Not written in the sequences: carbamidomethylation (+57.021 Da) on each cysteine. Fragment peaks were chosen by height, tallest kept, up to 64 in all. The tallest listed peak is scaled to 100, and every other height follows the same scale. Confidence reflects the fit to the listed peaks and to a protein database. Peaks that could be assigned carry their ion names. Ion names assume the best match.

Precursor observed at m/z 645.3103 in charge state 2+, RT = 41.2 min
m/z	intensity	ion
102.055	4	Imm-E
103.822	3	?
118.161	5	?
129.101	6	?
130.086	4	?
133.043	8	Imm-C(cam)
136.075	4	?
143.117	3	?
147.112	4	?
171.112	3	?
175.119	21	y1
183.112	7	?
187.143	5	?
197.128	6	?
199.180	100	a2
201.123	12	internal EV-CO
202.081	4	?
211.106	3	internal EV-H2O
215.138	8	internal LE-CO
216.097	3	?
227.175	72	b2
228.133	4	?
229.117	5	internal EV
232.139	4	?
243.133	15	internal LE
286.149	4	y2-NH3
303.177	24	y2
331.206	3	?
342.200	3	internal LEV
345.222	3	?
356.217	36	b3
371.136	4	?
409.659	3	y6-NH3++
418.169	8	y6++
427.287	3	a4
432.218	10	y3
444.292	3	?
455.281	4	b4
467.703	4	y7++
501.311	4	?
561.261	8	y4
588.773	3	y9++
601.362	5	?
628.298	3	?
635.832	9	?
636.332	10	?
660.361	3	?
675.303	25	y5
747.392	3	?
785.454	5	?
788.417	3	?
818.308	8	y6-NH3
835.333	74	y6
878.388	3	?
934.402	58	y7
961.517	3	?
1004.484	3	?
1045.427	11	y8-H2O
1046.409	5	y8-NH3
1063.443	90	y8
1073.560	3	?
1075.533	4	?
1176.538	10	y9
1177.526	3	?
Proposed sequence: LLEVCNEEQR
Estimated confidence: 0.99
PTMs: only the fixed ones
Formula: C52H88N16O20S
Calculated monoisotopic mass: 1288.6082 Da
Intensity explained: 82%
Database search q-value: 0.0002
Measured neutral mass: 1288.606 Da
Probably mixed in: QSSNSGNLGVGLR/2 at m/z 644.83, with b2 216.097, y3 345.222, y4 444.292, y5 501.311, y11 1073.560

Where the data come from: Biological source: Marchantia polymorpha. Experimental condition: run type: fraction series; material: thallus with rhizoids; pooled conditions: Tak-1, Tak-2, Mpfer-1, Mpmri-1; extract: strong cation exchange fractionation; fraction: SCX fraction 5. Digested with trypsin. Instrument: Q Exactive Plus, HCD.